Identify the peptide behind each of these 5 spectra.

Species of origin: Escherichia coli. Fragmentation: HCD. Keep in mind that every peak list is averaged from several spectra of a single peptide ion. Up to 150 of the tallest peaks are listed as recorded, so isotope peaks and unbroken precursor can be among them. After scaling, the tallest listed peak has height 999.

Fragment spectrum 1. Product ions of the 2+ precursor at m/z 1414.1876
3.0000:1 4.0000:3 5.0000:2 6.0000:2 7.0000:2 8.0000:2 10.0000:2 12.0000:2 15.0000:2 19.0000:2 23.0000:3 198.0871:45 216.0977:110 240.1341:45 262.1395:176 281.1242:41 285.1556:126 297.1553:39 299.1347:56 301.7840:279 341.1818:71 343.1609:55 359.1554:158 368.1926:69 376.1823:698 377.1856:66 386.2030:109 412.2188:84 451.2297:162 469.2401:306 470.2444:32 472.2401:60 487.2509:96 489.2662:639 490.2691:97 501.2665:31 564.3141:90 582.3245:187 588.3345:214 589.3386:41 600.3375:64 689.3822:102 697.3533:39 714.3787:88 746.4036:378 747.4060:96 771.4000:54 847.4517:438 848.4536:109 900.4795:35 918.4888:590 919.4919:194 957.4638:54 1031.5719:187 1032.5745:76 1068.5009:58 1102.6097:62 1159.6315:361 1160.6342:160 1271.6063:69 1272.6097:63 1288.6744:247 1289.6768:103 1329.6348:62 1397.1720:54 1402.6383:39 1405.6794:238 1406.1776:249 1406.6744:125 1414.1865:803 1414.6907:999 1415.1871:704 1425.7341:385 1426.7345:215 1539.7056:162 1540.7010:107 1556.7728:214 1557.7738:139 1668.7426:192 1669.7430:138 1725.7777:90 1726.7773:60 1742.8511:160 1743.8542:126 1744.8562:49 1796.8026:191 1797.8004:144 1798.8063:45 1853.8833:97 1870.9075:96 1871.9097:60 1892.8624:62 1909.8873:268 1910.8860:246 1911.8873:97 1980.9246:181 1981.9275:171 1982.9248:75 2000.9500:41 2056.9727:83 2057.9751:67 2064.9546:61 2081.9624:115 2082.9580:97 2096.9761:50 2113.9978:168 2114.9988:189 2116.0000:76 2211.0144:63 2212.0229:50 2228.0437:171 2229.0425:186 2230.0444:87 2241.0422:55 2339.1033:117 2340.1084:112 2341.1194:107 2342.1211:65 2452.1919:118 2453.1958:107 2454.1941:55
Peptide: AVNTTLNGGEQWMHEGAIATGTVINDK, 99%
Elemental formula: C120H191N35O42S | Monoisotopic mass: 2826.3607 Da | Intensity explained: 93% | From protein: Antigen 43 (flu, P39180) | Order taken from the database: A1-N3, G9-E10, D26-K27
Interpreted peaks: 1414.6907 = precursor 2+ 13C; 1414.1865 = precursor 2+; 1415.1871 = precursor 2+ 13C2; 376.1823 = y3; 489.2662 = y4; 918.4888 = y9; 847.4517 = y8; 1425.7341 = y14; 746.4036 = y7; 1159.6315 = y12; 469.2401 = b5-H2O; 1909.8873 = b18; 1406.1776 = precursor-NH3 2+ 13C; 1288.6744 = y13; 1910.8860 = b18 13C; 1405.6794 = precursor-NH3 2+; 1426.7345 = y14 13C; 588.3345 = y5; 1556.7728 = y15; 919.4919 = y9 13C; 1668.7426 = b15; 1796.8026 = b17; 2114.9988 = y20 13C; 582.3245 = b6-H2O; 1031.5719 = y10; 2229.0425 = y21 13C; 1980.9246 = b19; 262.1395 = y2; 2228.0437 = y21; 1981.9275 = b19 13C; 2113.9978 = y20; 1539.7056 = b14; 1160.6342 = y12 13C; 1742.8511 = y16; 359.1554 = y3-NH3; 1797.8004 = b17 13C; 1557.7738 = y15 13C; 1669.7430 = b15 13C; 285.1556 = b3; 1743.8542 = y16 13C; 1406.6744 = precursor-NH3 2+ 13C2; 2452.1919 = b24; 2339.1033 = b23; 2081.9624 = b20; 2340.1084 = b23 13C; 216.0977 = internal NT; 848.4536 = y8 13C; 386.2030 = b4; 2341.1194 = b23 13C2; 1540.7010 = b14 13C; 2453.1958 = b24 13C; 1289.6768 = y13 13C; 689.3822 = y6; 2082.9580 = b20 13C; 1911.8873 = b18 13C2; 490.2691 = y4 13C; 1853.8833 = y17-NH3; 487.2509 = b5; 1870.9075 = y17; 747.4060 = y7 13C; 1725.7777 = b16; 714.3787 = b7; 2230.0444 = y21 13C2; 2056.9727 = y19; 1032.5745 = y10 13C; 2116.0000 = y20 13C2; 1982.9248 = b19 13C2; 1271.6063 = b12; 368.1926 = b4-H2O; 2057.9751 = y19 13C; 377.1856 = y3 13C; 2342.1211 = b23 13C3; 600.3375 = b6; 1272.6097 = b12 13C; 2211.0144 = y21-NH3; 1102.6097 = y11; 1892.8624 = b18-NH3; 2064.9546 = b20-NH3; 1871.9097 = y17 13C; 1726.7773 = b16 13C; 472.2401 = y4-NH3; 1068.5009 = b11-NH3; 343.1609 = internal IND; 2454.1941 = b24 13C2; 957.4638 = b10; 771.4000 = b8; 2096.9761 = y20-NH3; 2212.0229 = y21-NH3 13C; 1744.8562 = y16 13C2; 198.0871 = internal NT-H2O; 1798.8063 = b17 13C2; 589.3386 = y5 13C; 697.3533 = b7-NH3; 1402.6383 = b13; 900.4795 = y9-H2O; 470.2444 = b5-H2O 13C

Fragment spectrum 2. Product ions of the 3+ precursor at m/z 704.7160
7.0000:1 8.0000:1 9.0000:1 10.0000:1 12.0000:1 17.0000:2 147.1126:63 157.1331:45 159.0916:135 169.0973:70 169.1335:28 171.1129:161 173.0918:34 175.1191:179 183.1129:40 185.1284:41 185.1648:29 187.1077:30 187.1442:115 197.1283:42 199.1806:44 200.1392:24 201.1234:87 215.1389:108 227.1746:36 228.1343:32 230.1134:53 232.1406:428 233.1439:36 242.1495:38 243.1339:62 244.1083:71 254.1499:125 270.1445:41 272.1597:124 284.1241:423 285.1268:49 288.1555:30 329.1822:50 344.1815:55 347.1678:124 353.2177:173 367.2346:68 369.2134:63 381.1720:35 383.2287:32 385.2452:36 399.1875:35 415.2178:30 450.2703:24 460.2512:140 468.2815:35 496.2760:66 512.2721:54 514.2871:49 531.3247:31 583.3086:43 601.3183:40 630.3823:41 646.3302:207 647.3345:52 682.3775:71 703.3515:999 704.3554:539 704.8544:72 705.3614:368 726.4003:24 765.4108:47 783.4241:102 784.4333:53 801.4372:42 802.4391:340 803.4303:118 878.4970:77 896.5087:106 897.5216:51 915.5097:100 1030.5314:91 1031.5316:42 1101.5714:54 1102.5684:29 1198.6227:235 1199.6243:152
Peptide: AVTLESVTLPADLVGWLDGR, 99%
Elemental formula: C95H154N24O30 | Monoisotopic mass: 2111.1263 Da | Intensity explained: 55% | From protein: dCTP deaminase (dcd, P28248) | Order taken from the database: A1-V2, V7-T8, L13-G15
Interpreted peaks: 232.1406 = y2; 284.1241 = internal PAD; 1198.6227 = y11; 646.3302 = y5; 175.1191 = y1; 171.1129 = b2; 1199.6243 = y11 13C; 460.2512 = y4; 159.0916 = imm. W; 254.1499 = b3-H2O; 272.1597 = b3; 347.1678 = y3; 187.1442 = internal TL-CO; 215.1389 = internal TL; 896.5087 = b9-H2O; 783.4241 = b8-H2O; 915.5097 = y8; 1030.5314 = y9; 201.1234 = internal VT; 682.3775 = b7-H2O; 244.1083 = internal GW; 169.0973 = internal PA; 367.2346 = b4-H2O; 496.2760 = b5-H2O; 243.1339 = internal LE; 344.1815 = internal TLE; 1101.5714 = y10; 784.4333 = b8-H2O 13C; 647.3345 = y5 13C; 897.5216 = b9-H2O 13C; 285.1268 = internal PAD 13C; 514.2871 = b5; 583.3086 = b6-H2O; 801.4372 = b8; 197.1283 = internal TL-H2O; 1031.5316 = y9 13C; 270.1445 = internal SVT-H2O; 601.3183 = b6; 183.1129 = internal VT-H2O; 233.1439 = y2 13C; 385.2452 = b4; 383.2287 = internal TLPA; 288.1555 = internal SVT; 187.1077 = internal SV; 1102.5684 = y10 13C

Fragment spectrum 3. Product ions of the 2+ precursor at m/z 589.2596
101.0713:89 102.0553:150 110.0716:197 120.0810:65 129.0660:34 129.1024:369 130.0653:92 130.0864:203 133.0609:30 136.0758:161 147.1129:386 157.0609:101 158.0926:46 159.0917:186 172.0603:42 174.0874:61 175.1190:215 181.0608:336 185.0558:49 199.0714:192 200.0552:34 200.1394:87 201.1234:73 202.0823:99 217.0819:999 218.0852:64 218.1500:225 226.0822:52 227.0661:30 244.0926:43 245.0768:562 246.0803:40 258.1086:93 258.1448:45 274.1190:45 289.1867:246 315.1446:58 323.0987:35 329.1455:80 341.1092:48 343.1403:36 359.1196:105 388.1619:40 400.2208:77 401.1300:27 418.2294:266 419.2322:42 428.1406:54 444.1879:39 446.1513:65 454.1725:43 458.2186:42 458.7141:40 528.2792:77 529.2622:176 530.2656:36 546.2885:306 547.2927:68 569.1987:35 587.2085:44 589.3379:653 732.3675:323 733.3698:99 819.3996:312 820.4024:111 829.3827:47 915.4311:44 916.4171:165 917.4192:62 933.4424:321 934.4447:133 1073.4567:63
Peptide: DENSWQEAAK, 99%
Elemental formula: C49H72N14O20 | Monoisotopic mass: 1176.5047 Da | Intensity explained: 74% | Order taken from the database: D1-E2
Interpreted peaks: 217.0819 = a2; 245.0768 = b2; 147.1129 = y1; 129.1024 = y1-H2O; 732.3675 = y6; 933.4424 = y8; 819.3996 = y7; 546.2885 = y5; 418.2294 = y4; 289.1867 = y3; 218.1500 = y2; 130.0864 = y1-NH3; 159.0917 = imm. W; 529.2622 = y5-NH3; 916.4171 = y8-NH3; 102.0553 = imm. E; 934.4447 = y8 13C; 820.4024 = y7 13C; 359.1196 = b3; 733.3698 = y6 13C; 202.0823 = internal NS; 258.1086 = internal QE; 101.0713 = imm. Q; 200.1394 = y2-H2O; 329.1455 = internal QEA; 528.2792 = y5-H2O; 400.2208 = y4-H2O; 201.1234 = y2-NH3; 547.2927 = y5 13C; 446.1513 = b4; 218.0852 = a2 13C; 917.4192 = y8-NH3 13C; 174.0874 = internal NS-CO; 315.1446 = internal WQ; 428.1406 = b4-H2O; 226.0822 = internal EN-H2O; 341.1092 = b3-H2O; 274.1190 = internal SW; 915.4311 = y8-H2O; 244.0926 = internal EN; 419.2322 = y4 13C; 458.2186 = y8-H2O 2+; 246.0803 = b2 13C; 388.1619 = internal NSW; 458.7141 = y8-NH3 2+; 444.1879 = internal WQE; 530.2656 = y5-NH3 13C; 227.0661 = b2-H2O

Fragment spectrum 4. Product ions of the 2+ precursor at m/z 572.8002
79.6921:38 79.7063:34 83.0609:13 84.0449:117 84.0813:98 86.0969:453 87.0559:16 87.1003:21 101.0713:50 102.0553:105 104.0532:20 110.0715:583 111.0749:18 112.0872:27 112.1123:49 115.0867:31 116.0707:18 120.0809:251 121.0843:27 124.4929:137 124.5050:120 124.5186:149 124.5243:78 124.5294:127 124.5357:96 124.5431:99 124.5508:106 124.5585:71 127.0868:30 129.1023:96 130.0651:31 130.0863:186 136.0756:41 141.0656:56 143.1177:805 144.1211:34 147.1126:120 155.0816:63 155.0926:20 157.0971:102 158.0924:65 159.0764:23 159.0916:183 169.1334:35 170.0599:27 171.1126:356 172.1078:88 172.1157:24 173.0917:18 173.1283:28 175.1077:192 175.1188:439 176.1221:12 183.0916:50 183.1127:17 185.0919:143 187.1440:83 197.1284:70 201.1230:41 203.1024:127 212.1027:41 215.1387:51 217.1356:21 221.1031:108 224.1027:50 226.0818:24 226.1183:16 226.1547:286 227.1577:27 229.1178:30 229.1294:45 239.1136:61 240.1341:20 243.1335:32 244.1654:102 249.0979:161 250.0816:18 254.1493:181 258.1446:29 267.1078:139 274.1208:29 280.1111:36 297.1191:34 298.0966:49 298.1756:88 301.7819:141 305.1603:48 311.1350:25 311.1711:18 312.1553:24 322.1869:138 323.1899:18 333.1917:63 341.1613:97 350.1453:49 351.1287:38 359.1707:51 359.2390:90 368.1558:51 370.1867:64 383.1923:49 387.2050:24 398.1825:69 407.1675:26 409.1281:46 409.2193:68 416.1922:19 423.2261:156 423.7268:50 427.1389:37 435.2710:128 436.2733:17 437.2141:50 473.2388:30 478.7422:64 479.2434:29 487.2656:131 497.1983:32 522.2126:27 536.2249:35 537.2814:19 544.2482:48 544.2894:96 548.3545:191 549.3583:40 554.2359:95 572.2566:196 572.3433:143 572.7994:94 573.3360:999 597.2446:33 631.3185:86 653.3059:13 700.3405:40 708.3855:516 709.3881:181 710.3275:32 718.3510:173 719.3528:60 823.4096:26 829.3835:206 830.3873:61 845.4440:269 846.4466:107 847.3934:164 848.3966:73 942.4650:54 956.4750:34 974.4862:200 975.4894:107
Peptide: AVEHC[+57.0215]LLFR, 99%
Elemental formula: C51H81N15O13S | Monoisotopic mass: 1143.5859 Da | Intensity explained: 45% | From protein: Ferric citrate uptake sigma factor FecI (fecI, P23484) | Order taken from the database: none
Interpreted peaks: 143.1177 = a2; 110.0715 = imm. H; 708.3855 = y5; 86.0969 = imm. L/I; 175.1188 = y1; 171.1126 = b2; 845.4440 = y6; 120.0809 = imm. F; 974.4862 = y7; 548.3545 = y4; 709.3881 = y5 13C; 249.0979 = internal EH-H2O; 423.2261 = y6 2+; 267.1078 = internal EH; 322.1869 = y2; 435.2710 = y3; 84.0449 = imm. E-H2O; 846.4466 = y6 13C; 975.4894 = y7 13C; 102.0553 = imm. E; 572.7994 = precursor 2+; 409.2193 = a4; 158.0924 = y1-NH3; 478.7422 = y7-H2O 2+; 239.1136 = internal EH-CO; 437.2141 = b4; 423.7268 = y6 2+ 13C; 298.0966 = internal HC[+57.0215]; 305.1603 = y2-NH3; 409.1281 = internal EHC[+57.0215]-H2O; 201.1230 = internal VE-CO; 549.3583 = y4 13C; 427.1389 = internal EHC[+57.0215]; 956.4750 = y7-H2O; 144.1211 = a2 13C; 597.2446 = b5; 710.3275 = b6; 229.1178 = internal VE; 479.2434 = y7-H2O 2+ 13C; 274.1208 = internal C[+57.0215]L; 121.0843 = imm. F 13C; 112.0872 = imm. R-NH3; 823.4096 = b7; 387.2050 = internal C[+57.0215]LL; 172.1157 = b2 13C; 87.1003 = imm. L/I 13C; 537.2814 = y8 2+; 323.1899 = y2 13C; 111.0749 = imm. H 13C; 436.2733 = y3 13C; 176.1221 = y1 13C

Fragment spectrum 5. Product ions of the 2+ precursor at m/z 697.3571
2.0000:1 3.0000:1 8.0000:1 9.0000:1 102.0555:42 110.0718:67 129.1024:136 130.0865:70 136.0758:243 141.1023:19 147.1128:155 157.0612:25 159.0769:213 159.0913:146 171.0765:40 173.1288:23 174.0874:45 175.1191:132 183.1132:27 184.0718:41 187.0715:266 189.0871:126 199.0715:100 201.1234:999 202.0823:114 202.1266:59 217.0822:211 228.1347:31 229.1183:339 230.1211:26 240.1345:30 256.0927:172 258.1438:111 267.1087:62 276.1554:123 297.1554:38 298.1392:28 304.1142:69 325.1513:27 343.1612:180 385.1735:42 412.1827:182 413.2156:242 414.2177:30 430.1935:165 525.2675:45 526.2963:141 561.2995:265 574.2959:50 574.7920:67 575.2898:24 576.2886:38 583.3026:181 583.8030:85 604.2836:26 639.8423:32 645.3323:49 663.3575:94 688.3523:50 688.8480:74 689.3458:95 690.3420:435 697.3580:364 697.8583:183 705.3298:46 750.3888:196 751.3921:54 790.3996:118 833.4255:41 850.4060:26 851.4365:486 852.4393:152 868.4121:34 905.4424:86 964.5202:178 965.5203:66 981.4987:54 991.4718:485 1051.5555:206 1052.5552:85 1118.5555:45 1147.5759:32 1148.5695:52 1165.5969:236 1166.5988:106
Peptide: DINSLTSHLHEK, 99%
Elemental formula: C59H96N18O21 | Monoisotopic mass: 1392.6997 Da | Intensity explained: 68% | From protein: Putative carbamoyltransferase YgeW (ygeW, Q46803) | Order taken from the database: none
Interpreted peaks: 201.1234 = a2; 851.4365 = y7; 697.3580 = precursor 2+; 229.1183 = b2; 413.2156 = y3; 1165.5969 = y10; 1051.5555 = y9; 750.3888 = y6; 697.8583 = precursor 2+ 13C; 412.1827 = b4-H2O; 583.3026 = y10 2+; 343.1612 = b3; 964.5202 = y8; 430.1935 = b4; 147.1128 = y1; 852.4393 = y7 13C; 526.2963 = y4; 129.1024 = y1-H2O; 189.0871 = internal TS; 276.1554 = y2; 202.0823 = internal NS; 258.1438 = y2-H2O; 1166.5988 = y10 13C; 689.3458 = precursor-NH3 2+ 13C; 663.3575 = y5; 583.8030 = y10 2+ 13C; 1052.5552 = y9 13C; 688.8480 = precursor-NH3 2+; 130.0865 = y1-NH3; 110.0718 = imm. H; 574.7920 = y10-NH3 2+; 965.5203 = y8 13C; 267.1087 = internal HE; 202.1266 = a2 13C; 981.4987 = b9; 751.3921 = y6 13C; 1148.5695 = y10-NH3; 688.3523 = precursor-H2O 2+; 574.2959 = y10-H2O 2+; 1118.5555 = b10; 525.2675 = b5-H2O; 174.0874 = internal NS-CO; 102.0555 = imm. E; 184.0718 = internal NS-H2O; 833.4255 = y7-H2O; 171.0765 = internal TS-H2O; 868.4121 = b8; 1147.5759 = y10-H2O; 639.8423 = y11 2+; 228.1347 = internal IN; 414.2177 = y3 13C; 325.1513 = b3-H2O; 230.1211 = b2 13C; 850.4060 = b8-H2O; 575.2898 = y10-NH3 2+ 13C